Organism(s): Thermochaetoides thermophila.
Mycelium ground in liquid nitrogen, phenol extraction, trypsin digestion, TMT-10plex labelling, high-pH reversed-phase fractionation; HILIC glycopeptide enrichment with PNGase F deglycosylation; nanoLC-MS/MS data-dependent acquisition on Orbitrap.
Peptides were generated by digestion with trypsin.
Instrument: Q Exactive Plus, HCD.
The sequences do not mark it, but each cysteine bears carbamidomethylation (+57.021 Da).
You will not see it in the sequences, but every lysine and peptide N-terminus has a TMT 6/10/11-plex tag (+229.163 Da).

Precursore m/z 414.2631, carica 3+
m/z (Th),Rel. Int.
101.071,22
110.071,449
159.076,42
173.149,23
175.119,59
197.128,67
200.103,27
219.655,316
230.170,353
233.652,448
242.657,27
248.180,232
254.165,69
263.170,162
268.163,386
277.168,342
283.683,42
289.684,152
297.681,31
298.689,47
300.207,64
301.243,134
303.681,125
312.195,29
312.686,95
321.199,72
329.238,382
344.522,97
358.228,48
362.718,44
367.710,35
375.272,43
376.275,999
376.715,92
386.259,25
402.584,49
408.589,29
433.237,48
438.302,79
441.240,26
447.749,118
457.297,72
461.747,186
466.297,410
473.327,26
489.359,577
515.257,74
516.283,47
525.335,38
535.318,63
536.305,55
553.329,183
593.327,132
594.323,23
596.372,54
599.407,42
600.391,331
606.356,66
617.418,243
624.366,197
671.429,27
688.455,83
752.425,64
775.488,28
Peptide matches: {"VHSAQIK": "secure"}
Formula: C50[13C]8H99N13[15N]2O14
Intensity explained: 72%
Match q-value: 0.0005
Observed mass: 1239.767 Da
Stretches of unproven order: none
Peak identities:
  101.071 imm. Q
  110.071 imm. H
  159.076 internal SA
  200.103 internal AQ
  230.170 tag ion
  233.652 b2 2+
  268.163 b3-H2O 2+
  277.168 b3 2+
  301.243 a1
  303.681 b4-H2O 2+
  312.686 b4 2+
  329.238 b1
  367.710 b5-H2O 2+
  376.275 y1
  376.715 b5 2+
  408.589 precursor-NH3 3+
  438.302 a2
  466.297 b2
  489.359 y2
  525.335 a3
  535.318 b3-H2O
  553.329 b3
  596.372 a4
  599.407 y3-H2O
  600.391 y3-NH3
  606.356 b4-H2O
  617.418 y3
  624.366 b4
  671.429 y4-NH3
  688.455 y4
  752.425 b5
  775.488 y5